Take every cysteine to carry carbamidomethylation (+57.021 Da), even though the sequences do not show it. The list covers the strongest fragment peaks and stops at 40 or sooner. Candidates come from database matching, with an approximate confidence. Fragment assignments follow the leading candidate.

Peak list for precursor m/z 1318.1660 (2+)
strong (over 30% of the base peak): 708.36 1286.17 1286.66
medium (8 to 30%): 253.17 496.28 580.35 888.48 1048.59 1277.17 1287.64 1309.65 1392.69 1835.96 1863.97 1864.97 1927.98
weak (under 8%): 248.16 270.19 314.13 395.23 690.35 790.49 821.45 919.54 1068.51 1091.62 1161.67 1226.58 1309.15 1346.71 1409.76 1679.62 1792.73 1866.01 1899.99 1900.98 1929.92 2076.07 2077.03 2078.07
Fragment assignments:
- precursor-CH4SO++ isotope, 1286.66
- precursor-CH4SO++, 1286.17
- y6+, 708.36
- y4+, 496.28
- precursor-NH3++, 1309.65
- b18-CH4SO+ isotope, 1864.97
- b18+, 1927.98
- b6+, 580.35
- b2-NH3+, 253.17
- b18-CH4SO+, 1863.97
- b10+, 1048.59
- y2+, 248.16
- y3+, 395.23
- precursor-H2O++, 1309.15
- y7+, 821.45
- b9+, 919.54
- PDT internal, 314.13
- b11+, 1161.67
- b2+, 270.19
- y9+, 1068.51
- y11+, 1226.58
- y6-H2O+, 690.35
- b13+, 1409.76
- b8+, 790.49
Proposed peptide: LRPAAAPLEELTM(ox)GTSCLPDTFTK (firm, 99%)
Modified residues: oxidation on M13
Molecular formula: C114H187N29O38S2
Precursor error: +5.4 ppm
Explained intensity: 76%
Cleavages seen: 13 of 23
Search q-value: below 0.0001
From protein: General transcription factor 3C polypeptide 1 (GTF3C1, Q12789)
Position in protein: 1688-1711
Neutral mass: 2634.317 Da
Order taken from the database: L1-R2, P3-A6, P7-L8, T12-M13, G14-T15, S16-C17, P19-D20, T23-K24

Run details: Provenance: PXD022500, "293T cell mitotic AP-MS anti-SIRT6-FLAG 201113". Sample organism: Homo sapiens. Sample conditions: strain: HEK293T; material: cells; treatment: paclitaxel (mitotic arrest); time: mitosis; medium: DMEM with 10% fetal bovine serum; extract: anti-FLAG immunoprecipitation, in-gel digest. For digestion, trypsin was used. MS instrument: Q Exactive HF | fragmentation: HCD.